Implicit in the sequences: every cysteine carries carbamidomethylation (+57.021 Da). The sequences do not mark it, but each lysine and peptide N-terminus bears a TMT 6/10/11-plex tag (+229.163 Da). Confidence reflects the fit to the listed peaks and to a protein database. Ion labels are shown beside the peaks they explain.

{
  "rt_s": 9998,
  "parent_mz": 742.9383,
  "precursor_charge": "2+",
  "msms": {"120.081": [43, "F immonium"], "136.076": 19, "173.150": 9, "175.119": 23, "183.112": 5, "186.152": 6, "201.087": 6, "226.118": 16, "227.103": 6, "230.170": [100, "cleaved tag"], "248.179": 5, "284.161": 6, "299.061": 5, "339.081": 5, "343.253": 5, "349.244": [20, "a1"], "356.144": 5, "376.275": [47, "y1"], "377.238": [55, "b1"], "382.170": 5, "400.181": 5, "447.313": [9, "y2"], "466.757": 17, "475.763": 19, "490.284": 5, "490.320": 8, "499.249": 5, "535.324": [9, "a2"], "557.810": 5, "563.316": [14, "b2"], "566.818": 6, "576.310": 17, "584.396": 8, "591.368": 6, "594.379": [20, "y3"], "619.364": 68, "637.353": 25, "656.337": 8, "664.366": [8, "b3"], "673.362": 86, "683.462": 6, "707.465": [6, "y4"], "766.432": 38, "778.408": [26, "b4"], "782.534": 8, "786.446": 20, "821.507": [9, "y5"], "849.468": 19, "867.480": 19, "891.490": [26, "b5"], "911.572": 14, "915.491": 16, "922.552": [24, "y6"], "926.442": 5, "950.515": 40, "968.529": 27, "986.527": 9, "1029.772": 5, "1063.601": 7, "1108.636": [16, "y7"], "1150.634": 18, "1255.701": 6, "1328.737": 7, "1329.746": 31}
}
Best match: FWTNLFAK
Posterior probability: 99%
Mods: only the fixed ones; Theoretical neutral mass: 1483.8593 Da; Cleavages seen: 7 of 7; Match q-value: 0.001; Protein: Liver carboxylesterase 1 (CES1, P23141); Taxon: Homo sapiens; Termini: one end was not made by the enzyme; Order taken from the database: none

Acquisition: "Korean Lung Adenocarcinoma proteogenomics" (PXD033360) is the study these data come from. The sample material stems from Homo sapiens. The sample: material: lung tissue; clinical group: never-smoker lung adenocarcinoma without EGFR or ALK alteration; extract: tryptic peptides, high-pH reversed-phase fraction, global proteome; fraction: 12. Digestion was done with trypsin. Fragmentation was carried out by HCD, with Q Exactive as the instrument.